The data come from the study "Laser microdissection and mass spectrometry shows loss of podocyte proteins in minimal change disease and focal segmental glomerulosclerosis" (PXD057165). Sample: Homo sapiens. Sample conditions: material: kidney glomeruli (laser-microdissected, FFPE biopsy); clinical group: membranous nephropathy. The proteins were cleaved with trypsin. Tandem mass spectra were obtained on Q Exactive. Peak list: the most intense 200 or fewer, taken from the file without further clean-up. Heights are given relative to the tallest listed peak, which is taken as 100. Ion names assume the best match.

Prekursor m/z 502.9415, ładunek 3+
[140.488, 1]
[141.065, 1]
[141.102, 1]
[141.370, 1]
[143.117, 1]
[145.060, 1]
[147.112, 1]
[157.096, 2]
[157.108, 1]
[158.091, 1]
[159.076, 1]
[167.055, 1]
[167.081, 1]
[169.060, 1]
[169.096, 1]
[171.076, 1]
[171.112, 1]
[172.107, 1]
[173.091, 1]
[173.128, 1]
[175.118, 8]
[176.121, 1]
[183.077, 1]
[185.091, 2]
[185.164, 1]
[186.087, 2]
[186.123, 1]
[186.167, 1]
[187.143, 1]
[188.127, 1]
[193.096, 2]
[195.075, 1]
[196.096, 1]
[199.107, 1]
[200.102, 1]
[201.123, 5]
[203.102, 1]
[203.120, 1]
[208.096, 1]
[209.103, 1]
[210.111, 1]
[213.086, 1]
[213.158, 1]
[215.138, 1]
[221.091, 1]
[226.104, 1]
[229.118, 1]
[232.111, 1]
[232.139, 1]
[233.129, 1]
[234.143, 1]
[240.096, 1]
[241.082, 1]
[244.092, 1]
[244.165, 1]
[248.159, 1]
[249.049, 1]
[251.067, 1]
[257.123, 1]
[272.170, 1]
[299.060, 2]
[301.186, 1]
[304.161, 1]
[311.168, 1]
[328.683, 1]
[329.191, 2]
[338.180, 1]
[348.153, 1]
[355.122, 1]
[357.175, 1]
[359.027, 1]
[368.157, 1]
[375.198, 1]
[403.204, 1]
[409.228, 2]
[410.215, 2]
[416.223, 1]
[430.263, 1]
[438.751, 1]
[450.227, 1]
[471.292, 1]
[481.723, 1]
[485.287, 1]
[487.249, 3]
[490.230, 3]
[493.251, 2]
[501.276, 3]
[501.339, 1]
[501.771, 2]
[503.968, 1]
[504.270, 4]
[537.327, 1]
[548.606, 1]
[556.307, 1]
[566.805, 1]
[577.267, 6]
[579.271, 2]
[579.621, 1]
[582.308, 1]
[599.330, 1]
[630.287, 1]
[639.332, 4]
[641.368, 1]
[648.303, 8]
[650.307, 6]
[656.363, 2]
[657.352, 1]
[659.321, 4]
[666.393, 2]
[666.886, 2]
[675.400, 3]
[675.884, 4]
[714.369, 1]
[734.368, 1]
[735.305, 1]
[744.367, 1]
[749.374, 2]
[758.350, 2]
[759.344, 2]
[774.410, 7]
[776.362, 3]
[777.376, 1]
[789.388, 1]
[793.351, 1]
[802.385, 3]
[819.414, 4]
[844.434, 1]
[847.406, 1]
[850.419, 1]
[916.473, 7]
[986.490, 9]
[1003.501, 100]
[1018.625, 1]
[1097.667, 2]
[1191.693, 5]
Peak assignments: y1 +R (175.12), y2 +G (232.14), y3 +P (329.19), y4 +R (485.29), y6 +GG (599.33), y7 +G (656.36), y7^2+ (328.68), y8 +Y (819.41), y8^2+ (410.22), y9 +P (916.47), y10 +S (1003.50), y1-H2O (157.11), y1-NH3 (158.09), y6-NH3 (582.31), y7-NH3 (639.33), y8-NH3 (802.39), y9-NH3^2+ (450.23), y10-NH3 (986.49), y10-H2O^2+ (493.25), internal-SP-CO (157.10), internal-SP-H2O (167.08), internal-SL-CO (173.13), internal-SP (185.09), internal-YG-CO (193.10), internal-SL (201.12), internal-YG (221.09), internal-SPY (348.15), y1 isotope (176.12)
Call: FSLRSPYGGGRPGR (0.90)
Modifications: none
Chemical formula: C66H103N23O18
Calculated monoisotopic mass: 1505.7851 Da
Matched intensity: 56%
Bonds covered: 9 of 13
Species: Homo sapiens